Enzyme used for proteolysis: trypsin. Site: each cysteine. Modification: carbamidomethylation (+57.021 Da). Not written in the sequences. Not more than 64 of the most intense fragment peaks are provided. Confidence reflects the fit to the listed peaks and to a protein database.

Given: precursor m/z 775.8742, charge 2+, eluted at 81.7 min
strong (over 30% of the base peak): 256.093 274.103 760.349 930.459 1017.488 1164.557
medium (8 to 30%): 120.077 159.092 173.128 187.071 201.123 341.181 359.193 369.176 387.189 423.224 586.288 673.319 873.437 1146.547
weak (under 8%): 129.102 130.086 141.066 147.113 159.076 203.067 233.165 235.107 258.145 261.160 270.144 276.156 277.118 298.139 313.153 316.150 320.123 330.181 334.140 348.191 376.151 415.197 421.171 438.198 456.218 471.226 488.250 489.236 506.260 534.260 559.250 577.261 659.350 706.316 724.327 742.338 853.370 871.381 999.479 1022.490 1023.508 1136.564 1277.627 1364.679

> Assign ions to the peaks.
129.102 y1-H2O
130.086 y1-NH3
147.113 y1
159.076 a2
173.128 internal SL-CO
187.071 b2
201.123 internal SL
203.067 internal N(deam)S
233.165 internal LF-CO
235.107 internal FS
256.093 b3-H2O
258.145 y2-H2O
261.160 internal LF
274.103 b3
276.156 y2
277.118 internal FE
298.139 internal N(deam)SL-H2O
316.150 internal N(deam)SL
330.181 internal SLF-H2O
348.191 internal SLF
359.193 a4
369.176 b4-H2O
387.189 b4
423.224 y3
506.260 a5
534.260 b5
586.288 y4
673.319 y5
742.338 y6-H2O
760.349 y6
873.437 y7
930.459 y8
999.479 y9-H2O
1017.488 y9
1146.547 y10-H2O
1164.557 y10
1277.627 y11
1364.679 y12

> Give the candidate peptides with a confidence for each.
{"AN(deam)SLFSGLSSYFEK": "very strong, 98%"}

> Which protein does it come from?
RRM domain-containing protein (SMACR_00702, A0A8S8ZWS9), residues 169 to 182.

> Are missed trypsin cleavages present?
Missed cleavages: none.

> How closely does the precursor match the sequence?
The expected m/z is 775.8723, making the error +2.5 ppm.